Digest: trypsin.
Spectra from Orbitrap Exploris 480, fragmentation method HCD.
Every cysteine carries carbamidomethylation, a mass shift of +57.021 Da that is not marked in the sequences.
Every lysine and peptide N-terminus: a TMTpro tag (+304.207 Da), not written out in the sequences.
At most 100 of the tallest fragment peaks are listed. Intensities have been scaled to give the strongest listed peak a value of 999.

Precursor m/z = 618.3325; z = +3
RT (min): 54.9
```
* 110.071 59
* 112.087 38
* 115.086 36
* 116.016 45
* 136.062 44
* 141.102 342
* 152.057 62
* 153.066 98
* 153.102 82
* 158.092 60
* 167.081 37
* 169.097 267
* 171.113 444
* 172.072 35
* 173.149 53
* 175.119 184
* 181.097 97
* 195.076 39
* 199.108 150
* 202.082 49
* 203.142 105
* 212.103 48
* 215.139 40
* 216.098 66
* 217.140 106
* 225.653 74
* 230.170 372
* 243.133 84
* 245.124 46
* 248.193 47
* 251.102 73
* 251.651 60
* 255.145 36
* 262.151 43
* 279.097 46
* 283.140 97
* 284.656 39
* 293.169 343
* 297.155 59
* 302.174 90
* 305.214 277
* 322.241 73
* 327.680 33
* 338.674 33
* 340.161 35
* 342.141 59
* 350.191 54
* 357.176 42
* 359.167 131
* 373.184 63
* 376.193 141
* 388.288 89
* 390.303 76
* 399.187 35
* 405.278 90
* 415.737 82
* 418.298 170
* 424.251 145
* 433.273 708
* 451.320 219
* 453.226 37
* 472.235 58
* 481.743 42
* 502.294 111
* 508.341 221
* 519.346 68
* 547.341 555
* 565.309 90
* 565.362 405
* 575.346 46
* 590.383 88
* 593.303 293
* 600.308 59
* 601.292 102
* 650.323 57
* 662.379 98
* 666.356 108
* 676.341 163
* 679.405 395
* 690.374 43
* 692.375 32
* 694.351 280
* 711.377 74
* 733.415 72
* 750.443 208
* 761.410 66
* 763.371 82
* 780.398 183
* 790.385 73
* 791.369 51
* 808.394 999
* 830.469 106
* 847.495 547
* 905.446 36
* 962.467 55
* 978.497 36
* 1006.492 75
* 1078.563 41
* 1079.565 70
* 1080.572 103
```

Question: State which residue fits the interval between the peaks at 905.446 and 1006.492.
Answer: Gap of 101.046 observed, consistent with residue mass 101.048 for threonine (T).

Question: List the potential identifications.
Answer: QCTNPTPANGGK
Conf.: 99%

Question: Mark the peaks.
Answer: y1 at 451.320, y2 at 508.341, y3 at 565.362, y4 at 679.405, y5 at 750.443, y6 at 847.495, y6++ at 424.251, b1 at 433.273, b2 at 593.303, b3 at 694.351, b4 at 808.394, b5 at 905.446, b6 at 1006.492, y4-NH3 at 662.379, y5-NH3 at 733.415, y6-NH3 at 830.469, y6-NH3++ at 415.737, b3-H2O at 676.341, b4-H2O at 790.385, b4-NH3 at 791.369, a1 at 405.278, a2 at 565.309, a3 at 666.356, a4 at 780.398, a6 at 978.497, int(PA-CO) at 141.102, int(PA) at 169.097, int(PT-CO) at 171.113, int(NG) at 172.072, int(PT-H2O) at 181.097, int(PT) at 199.108, int(NP) at 212.103, int(TN) at 216.098, int(PAN) at 283.140, int(PANG) at 340.161, cleaved tag at 305.214